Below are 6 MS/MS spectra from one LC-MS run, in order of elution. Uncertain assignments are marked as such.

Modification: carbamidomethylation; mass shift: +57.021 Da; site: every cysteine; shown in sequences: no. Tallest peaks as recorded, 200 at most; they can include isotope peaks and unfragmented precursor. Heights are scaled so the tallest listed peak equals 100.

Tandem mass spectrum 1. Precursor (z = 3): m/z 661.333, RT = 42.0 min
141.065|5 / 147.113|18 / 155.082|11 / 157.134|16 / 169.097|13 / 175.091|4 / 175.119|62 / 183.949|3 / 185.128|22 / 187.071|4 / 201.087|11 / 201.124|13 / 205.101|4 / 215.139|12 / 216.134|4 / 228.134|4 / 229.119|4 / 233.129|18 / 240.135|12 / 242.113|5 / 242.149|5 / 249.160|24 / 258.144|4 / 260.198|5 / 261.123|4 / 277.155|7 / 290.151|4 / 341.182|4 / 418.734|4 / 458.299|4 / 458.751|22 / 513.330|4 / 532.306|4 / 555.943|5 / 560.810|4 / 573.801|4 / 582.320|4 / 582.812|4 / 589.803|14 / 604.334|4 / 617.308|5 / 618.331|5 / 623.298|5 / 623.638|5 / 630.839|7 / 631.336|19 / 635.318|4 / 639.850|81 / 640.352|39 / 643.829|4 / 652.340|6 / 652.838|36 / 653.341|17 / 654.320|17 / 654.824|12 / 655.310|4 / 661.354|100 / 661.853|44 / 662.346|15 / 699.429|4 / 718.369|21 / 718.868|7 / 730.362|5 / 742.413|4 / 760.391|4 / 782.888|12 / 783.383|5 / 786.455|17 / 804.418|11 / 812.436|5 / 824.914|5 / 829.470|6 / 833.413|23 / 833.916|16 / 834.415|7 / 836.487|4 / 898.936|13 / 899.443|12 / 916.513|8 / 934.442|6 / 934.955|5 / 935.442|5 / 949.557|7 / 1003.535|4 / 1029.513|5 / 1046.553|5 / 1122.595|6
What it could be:
* IAMTEKEFDGQLESARR selected as M+1 [confident, 99%]
Monoisotopic mass: 1979.9735 Da
Organism: Dreissena polymorpha
Stretches of unproven order: F8-D9, G10-L12, E13-R16
Peak identities: y1 175.119 | y5 618.331 | y8 2+ 458.751 | y10 2+ 589.803 | y11 2+ 654.320 | y12 2+ 718.369 | y13 2+ 782.888 | y14 2+ 833.413 | y14 3+ 555.943 | y15 2+ 898.936 | y16 2+ 934.442 | b2 185.128 | a2 157.134 | y11 2+ iso1 654.824 | y12 2+ iso1 718.868 | y13 2+ iso1 783.383 | y14 2+ iso1 833.916 | y14 2+ iso2 834.415 | y15 2+ iso1 899.443

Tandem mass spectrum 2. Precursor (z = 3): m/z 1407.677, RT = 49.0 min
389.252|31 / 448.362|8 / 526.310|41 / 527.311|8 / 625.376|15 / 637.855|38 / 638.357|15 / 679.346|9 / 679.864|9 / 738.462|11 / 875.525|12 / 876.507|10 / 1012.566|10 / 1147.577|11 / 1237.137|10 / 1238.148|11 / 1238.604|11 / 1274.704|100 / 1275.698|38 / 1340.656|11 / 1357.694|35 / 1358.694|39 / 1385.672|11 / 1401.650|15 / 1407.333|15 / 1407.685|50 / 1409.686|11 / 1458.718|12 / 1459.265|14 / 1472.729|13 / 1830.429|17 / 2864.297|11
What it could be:
* GGSLCSGNETELVVNN(+0.98)DRQQGALFSLDACNHHLVHKGGK selected as M+1 [possible, 40%]
* GGSLCSGNETELVVN(+0.98)NDRQQGALFSLDACNHHLVHKGGK selected as M+1 [unlikely, 35%]
* GGSLCSGNETELVVNNDRQQGALFSLDACNHHLVHKGGK selected as M+2 [unlikely, 5%]
A deamidated peptide is hard to tell from a heavier isotope of the unmodified one.
Organism: Dreissena polymorpha
Peak identities (best match): y4 389.252 | y5 526.310 | y6 625.376 | y7 738.462 | y8 875.525 | y12 1357.694 | y12 2+ 679.346 | y13 1472.729 | y22 2+ 1237.137 | y26 2+ 1458.718 | y12-NH3 1340.656 | p-NH3 3+ 1401.650 | p 3+ 1407.333 | y5 iso1 527.311 | y12 iso1 1358.694

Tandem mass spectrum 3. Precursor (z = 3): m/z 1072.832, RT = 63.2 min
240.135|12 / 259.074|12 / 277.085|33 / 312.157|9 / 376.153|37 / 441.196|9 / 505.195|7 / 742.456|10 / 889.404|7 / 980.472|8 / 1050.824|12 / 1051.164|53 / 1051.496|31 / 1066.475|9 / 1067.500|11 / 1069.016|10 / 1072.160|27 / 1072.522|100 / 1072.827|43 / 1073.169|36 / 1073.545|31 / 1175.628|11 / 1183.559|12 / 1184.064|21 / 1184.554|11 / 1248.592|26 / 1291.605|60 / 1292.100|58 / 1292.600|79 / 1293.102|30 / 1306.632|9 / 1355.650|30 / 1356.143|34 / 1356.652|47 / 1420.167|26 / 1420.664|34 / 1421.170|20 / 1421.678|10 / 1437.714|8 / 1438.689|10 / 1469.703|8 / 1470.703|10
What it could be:
* M(+15.99)EVEKSETQLAERDDMMSSMQAQLALAR selected as M+2 [probable, 90%]
Monoisotopic mass: 3213.4774 Da
Organism: Dreissena polymorpha
Stretches of unproven order: M1-E2, S6-E7, T8-Q9, L10-D15, S18-Q21, A22-R28
Peak identities: y7 742.456 | y11 1175.628 | y13 1437.714 | y19 2+ 1069.016 | y21 2+ 1183.559 | y23 2+ 1291.605 | y24 2+ 1355.650 | y25 2+ 1420.167 | y26 2+ 1469.703 | b2 277.085 | b3 376.153 | b4 505.195 | b15 2+ 889.404 | b2-H2O 259.074 | b3-CH4SO 312.157 | b4-CH4SO 441.196 | p-NH3 3+ 1066.475 | p 3+ 1072.160 | y21 2+ iso1 1184.064 | y23 2+ iso1 1292.100 | y23 2+ iso2 1292.600 | y23 2+ iso3 1293.102 | y24 2+ iso1 1356.143 | y24 2+ iso2 1356.652 | y25 2+ iso1 1420.664 | y25 2+ iso2 1421.170 | y25 2+ iso3 1421.678

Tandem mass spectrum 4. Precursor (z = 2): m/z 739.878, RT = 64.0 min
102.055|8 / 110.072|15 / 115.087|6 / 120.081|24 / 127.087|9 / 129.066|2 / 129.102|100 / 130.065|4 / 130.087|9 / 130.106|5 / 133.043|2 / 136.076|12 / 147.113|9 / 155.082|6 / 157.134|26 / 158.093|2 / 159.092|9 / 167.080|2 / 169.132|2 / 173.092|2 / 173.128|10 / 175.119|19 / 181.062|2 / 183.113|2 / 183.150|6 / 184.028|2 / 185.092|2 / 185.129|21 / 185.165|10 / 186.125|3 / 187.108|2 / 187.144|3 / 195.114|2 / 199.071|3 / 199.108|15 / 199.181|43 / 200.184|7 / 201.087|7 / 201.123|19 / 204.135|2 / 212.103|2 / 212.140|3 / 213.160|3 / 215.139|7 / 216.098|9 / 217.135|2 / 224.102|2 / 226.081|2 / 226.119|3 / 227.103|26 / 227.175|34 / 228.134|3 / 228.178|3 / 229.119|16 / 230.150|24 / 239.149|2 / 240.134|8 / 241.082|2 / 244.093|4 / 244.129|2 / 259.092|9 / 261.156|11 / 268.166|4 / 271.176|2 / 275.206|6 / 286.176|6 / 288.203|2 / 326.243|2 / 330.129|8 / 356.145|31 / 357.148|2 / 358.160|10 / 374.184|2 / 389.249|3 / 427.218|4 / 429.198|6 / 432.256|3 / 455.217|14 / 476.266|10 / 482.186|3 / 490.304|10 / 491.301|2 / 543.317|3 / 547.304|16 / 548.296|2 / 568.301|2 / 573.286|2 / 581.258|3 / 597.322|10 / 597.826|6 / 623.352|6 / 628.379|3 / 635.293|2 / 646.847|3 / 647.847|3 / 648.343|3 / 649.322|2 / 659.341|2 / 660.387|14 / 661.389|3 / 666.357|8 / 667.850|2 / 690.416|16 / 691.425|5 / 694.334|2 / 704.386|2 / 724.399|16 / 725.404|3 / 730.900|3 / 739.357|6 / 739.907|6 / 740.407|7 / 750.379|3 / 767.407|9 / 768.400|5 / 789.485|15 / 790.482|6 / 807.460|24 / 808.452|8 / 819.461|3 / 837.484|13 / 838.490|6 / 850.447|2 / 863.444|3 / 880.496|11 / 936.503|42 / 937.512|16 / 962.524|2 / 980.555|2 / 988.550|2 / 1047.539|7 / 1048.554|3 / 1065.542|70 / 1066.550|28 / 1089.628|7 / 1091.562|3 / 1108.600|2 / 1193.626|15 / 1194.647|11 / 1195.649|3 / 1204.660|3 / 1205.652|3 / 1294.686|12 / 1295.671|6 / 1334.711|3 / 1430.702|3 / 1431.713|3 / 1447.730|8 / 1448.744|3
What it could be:
* GSPEEVLTSFK(+43.01)NK [unlikely, 35%]
Peak identities: y1 147.113 | y2 261.156 | y3 432.256 | y5 666.357 | y6 767.407 | y7 880.496 | y9 1108.600 | y11 2+ 667.850 | y1-H2O 129.102 | y1-NH3 130.087 | y2-NH3 244.129 | y5-H2O 648.343 | y6-NH3 750.379 | y8-NH3 962.524 | y11-NH3 2+ 659.341 | b3-H2O 224.102 | b5-H2O 482.186 | b6-H2O 581.258 | imm E 102.055 | imm F 120.081 | y1-H2O iso1 130.106

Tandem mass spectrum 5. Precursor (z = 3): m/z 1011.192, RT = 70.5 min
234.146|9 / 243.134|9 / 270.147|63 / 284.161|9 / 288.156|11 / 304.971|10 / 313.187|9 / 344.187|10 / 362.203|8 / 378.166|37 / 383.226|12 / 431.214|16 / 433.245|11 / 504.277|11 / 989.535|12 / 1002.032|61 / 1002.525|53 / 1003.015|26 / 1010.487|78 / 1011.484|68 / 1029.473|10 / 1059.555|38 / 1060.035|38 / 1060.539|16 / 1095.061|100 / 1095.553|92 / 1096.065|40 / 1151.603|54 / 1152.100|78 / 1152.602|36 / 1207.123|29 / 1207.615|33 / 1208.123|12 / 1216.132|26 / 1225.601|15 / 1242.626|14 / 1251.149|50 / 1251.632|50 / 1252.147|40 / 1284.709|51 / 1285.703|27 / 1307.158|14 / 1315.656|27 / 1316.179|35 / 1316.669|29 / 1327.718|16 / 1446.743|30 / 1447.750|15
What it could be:
* VSTLEAQLADSQELVEEETRGKLAAQSK selected as M+1 [probable, 85%]
Monoisotopic mass: 3029.5517 Da
Organism: Dreissena polymorpha
Stretches of unproven order: V1-T3, A6-Q7, S11-V15, E16-L23, S27-K28
Peak identities: y2 234.146 | y3 362.203 | y4 433.245 | y5 504.277 | y13 1446.743 | y18 2+ 1002.032 | y19 2+ 1059.555 | y20 2+ 1095.061 | y21 2+ 1151.603 | y23 2+ 1251.149 | y24 2+ 1315.656 | b3 288.156 | y3-H2O 344.187 | y22-NH3 2+ 1207.123 | y23-NH3 2+ 1242.626 | y24-NH3 2+ 1307.158 | b3-H2O 270.147 | b4-H2O 383.226 | b12-H2O 1225.601 | int. LE 243.134 | int. AQL 313.187 | int. STLE 431.214 | y18 2+ iso1 1002.525 | y20 2+ iso1 1095.553 | y21 2+ iso1 1152.100 | y21 2+ iso2 1152.602 | y22-NH3 2+ iso1 1207.615 | y22-NH3 2+ iso2 1208.123 | y13 iso1 1447.750

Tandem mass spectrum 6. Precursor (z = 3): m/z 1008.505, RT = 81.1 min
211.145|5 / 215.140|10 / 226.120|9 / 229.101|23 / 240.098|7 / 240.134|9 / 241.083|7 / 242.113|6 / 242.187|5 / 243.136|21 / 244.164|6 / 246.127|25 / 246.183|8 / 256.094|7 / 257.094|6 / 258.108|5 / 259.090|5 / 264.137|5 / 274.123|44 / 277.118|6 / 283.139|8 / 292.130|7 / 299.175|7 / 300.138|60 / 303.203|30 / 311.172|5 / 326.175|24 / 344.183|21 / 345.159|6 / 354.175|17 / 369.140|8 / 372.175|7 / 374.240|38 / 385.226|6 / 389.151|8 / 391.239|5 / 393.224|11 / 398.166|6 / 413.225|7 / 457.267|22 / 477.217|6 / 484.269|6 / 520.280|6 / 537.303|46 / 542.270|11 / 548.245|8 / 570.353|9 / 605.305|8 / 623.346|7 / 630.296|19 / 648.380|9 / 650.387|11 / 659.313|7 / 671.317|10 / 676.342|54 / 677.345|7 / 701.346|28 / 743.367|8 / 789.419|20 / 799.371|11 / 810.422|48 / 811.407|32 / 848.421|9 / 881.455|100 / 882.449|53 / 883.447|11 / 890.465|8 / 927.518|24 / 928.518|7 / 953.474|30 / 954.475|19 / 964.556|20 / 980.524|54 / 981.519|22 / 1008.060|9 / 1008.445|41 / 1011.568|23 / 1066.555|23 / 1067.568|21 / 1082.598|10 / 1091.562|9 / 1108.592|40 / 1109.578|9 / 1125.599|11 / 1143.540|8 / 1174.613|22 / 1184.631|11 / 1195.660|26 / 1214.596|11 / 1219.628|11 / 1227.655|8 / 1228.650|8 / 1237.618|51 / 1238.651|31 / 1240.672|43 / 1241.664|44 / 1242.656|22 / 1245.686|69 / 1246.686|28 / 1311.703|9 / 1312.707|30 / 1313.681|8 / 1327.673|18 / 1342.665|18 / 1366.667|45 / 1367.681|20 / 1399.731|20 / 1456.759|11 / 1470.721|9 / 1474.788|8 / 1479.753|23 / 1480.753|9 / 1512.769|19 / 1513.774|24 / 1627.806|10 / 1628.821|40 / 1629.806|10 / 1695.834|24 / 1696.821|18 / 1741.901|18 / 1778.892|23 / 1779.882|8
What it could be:
* AVKNAIEDNCVLPGAGAFEIAAYQELMK selected as M+1 [probable, 85%]
Monoisotopic mass: 3021.4940 Da
Organism: Dreissena polymorpha
Stretches of unproven order: A1-V11, P13-A15, G16-A17, F18-E19, Y23-Q24, L26-K28
Peak identities: y3 391.239 | y4 520.280 | y6 811.407 | y8 953.474 | y9 1066.555 | y11 1342.665 | y13 1470.721 | y16 1695.834 | y16 2+ 848.421 | b11 1214.596 | b12 1327.673 | y8 iso1 954.475

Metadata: The sample originates from Dreissena polymorpha. Protease for the digest: trypsin. The data come from Q Exactive HF.